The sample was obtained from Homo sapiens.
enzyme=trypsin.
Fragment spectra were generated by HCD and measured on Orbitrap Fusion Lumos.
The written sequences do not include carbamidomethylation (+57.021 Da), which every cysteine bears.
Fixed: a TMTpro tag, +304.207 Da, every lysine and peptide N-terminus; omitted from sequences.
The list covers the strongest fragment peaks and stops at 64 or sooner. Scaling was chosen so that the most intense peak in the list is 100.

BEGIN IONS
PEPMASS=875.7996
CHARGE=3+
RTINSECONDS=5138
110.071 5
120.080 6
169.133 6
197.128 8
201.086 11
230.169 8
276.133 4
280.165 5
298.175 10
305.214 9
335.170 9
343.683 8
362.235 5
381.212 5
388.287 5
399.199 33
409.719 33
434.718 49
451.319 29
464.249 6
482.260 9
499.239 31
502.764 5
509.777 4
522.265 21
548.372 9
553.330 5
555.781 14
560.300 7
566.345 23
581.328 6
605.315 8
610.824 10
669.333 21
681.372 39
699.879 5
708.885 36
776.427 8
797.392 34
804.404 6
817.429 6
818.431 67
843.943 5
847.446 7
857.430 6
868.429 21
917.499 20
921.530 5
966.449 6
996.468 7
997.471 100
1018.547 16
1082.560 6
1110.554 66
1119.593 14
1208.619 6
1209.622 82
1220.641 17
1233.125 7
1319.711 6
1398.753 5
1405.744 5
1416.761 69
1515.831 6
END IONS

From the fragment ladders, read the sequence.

From precursor m/z 875.7996 and charge 3+, the neutral mass comes to 2624.377 Da.

Reading the y ions from the C-terminus, with water plus a proton (19.018) as the start:
y1 451.319: +432.301 = K(+304.21)
y2 566.345: +115.026 = D
y3 681.372: +115.027 = D
y4 818.431: +137.059 = H
y5 917.499: +99.068 = V
y6 1018.547: +101.048 = T
y7 1119.593: +101.046 = T
y8 1220.641: +101.048 = T
y9 1319.711: +99.070 = V
y10 1416.761: +97.050 = P
y11 1515.831: +99.070 = V
Gap from the last y ion to MH+: 1109.55 = an open gap

For the b series, read from the N-terminus and start from a proton (1.007):
b1 362.235: +361.228 = G with the terminal +304.21
b2 522.265: +160.030 = C(+57.02)
b3 669.333: +147.068 = F
b4 797.392: +128.059 = Q
b5 868.429: +71.037 = A
b6 997.471: +129.042 = E
b7 1110.554: +113.083 = L/I
b8 1209.622: +99.068 = V
b10 1405.744: +196.122 = a gap that fits P + V (order open)

The peptide assignment is GCFQAEIVPVTTTVHDDK, for which the calculated mass is 2624.377 Da. The steps do not tell L from I, so the letters chosen there are not shown by the ladders.

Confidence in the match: 99%
What each peak is:
- 110.071: imm. H
- 120.080: imm. F
- 169.133: int(VP-CO)
- 197.128: int(VP)
- 201.086: int(AE)
- 276.133: int(FQ)
- 280.165: int(PVT-H2O)
- 298.175: int(PVT)
- 305.214: whole tag
- 362.235: b1
- 409.719: y4++
- 451.319: y1
- 509.777: y6++
- 522.265: b2
- 560.300: y7++
- 566.345: y2
- 610.824: y8++
- 669.333: b3
- 681.372: y3
- 699.879: y10-H2O++
- 708.885: y10++
- 797.392: b4
- 818.431: y4
- 868.429: b5
- 917.499: y5
- 997.471: b6
- 1018.547: y6
- 1082.560: a7
- 1110.554: b7
- 1119.593: y7
- 1209.622: b8
- 1220.641: y8
- 1319.711: y9
- 1398.753: y10-H2O
- 1405.744: b10
- 1416.761: y10
- 1515.831: y11